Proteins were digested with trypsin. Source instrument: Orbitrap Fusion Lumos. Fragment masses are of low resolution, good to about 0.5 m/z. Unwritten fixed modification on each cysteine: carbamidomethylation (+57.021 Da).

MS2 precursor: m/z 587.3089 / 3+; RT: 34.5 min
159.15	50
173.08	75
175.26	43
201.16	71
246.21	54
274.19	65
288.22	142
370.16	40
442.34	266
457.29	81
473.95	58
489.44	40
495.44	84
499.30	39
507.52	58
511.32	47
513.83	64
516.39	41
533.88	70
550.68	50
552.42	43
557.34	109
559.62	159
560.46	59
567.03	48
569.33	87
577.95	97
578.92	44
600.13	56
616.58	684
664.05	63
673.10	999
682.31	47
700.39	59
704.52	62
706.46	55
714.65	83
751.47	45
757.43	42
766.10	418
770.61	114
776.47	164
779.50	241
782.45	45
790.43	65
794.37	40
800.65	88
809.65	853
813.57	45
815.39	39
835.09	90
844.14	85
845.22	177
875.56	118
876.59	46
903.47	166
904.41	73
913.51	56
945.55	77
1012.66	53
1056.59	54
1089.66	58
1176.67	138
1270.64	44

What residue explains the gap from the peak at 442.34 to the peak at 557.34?
The gap amounts to 115.00; the matching residue is aspartate (D) at residue mass 115.03.

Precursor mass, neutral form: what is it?
1758.905 Da = 3 × (m/z − 1.00728).

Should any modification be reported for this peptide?
No, none to report.

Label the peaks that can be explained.
175.26 y1 +R, 274.19 y2 +V, 442.34 y4 +AP, 557.34 y5 +D, 704.52 y6 +F, 495.44 y8^2 +RE, 559.62 y9^2 +E, 616.58 y10^2 +I, 673.10 y11^2 +L, 766.10 y12^2 +W, 809.65 y13^2 +S, 845.22 y14^2 +A, 1056.59 b9, 815.39 y7-18, 800.65 y13-18^2, 159.15 W immonium

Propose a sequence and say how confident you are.
AASWLIEREFDAPVR
How sure: almost certain

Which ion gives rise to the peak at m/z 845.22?
The peak at m/z 845.22 is assigned to y14^2, which represents the last 14 residues (ASWLIEREFDAPVR), charge 2+.

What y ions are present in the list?
y1, y2, y4, y5, y6, y8, y9, y10, y11, y12, y13 and y14.

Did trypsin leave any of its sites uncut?
Missed after R8; count 1.